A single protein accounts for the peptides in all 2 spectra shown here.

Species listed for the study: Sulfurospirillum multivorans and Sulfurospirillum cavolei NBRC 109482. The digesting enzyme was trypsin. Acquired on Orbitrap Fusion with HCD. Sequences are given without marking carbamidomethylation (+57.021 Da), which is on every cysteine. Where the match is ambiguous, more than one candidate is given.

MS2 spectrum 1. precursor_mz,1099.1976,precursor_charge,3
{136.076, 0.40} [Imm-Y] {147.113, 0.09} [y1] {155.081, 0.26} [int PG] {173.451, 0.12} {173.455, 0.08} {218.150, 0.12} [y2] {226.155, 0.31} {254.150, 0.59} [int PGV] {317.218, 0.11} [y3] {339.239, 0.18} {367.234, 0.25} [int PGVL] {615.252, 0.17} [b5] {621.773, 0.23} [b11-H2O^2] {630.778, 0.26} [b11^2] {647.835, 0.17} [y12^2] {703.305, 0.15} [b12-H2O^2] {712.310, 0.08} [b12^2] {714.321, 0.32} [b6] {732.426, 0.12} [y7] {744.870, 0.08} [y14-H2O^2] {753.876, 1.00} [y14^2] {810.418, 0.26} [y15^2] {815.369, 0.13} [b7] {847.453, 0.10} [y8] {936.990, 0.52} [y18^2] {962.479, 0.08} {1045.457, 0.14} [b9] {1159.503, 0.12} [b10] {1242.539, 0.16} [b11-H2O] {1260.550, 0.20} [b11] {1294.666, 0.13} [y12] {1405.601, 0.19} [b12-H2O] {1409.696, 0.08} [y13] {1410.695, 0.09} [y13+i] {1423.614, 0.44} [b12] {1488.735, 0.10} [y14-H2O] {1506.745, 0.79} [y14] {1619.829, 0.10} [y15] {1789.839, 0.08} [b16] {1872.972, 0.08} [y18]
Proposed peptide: ANYEHVTTENTYPGVLPN[+0.9840]GYLNDKATDVAK
Reliability: fairly high, 95%

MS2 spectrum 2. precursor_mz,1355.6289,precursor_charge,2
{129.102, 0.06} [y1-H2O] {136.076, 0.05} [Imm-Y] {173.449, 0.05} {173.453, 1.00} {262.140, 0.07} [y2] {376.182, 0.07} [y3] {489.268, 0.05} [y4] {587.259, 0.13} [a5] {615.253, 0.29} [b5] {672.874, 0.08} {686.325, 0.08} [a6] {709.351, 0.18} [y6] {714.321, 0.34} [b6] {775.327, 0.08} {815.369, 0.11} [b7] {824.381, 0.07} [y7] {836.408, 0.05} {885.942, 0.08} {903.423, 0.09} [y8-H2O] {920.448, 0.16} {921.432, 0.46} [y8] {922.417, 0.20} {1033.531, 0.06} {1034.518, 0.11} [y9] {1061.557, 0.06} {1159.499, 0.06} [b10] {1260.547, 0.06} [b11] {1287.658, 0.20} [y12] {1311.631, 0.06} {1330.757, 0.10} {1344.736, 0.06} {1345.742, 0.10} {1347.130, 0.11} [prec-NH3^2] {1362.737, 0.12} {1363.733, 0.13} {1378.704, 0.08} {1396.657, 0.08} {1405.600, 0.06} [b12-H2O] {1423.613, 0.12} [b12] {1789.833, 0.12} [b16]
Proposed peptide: ANYEHVTTENTYPGVLPN[+0.9840]GYLNDK
Reliability: fairly high, 90%

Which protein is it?
Porin (SMUL_3013, A0AA86DZD5, Sulfurospirillum multivorans).

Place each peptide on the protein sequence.
ANYEHVTTENTYPGVLPNGYLNDK (380-403), ANYEHVTTENTYPGVLPNGYLNDKATDVAK (380-409).

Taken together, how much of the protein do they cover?
7%, that is 30 of 416 residues.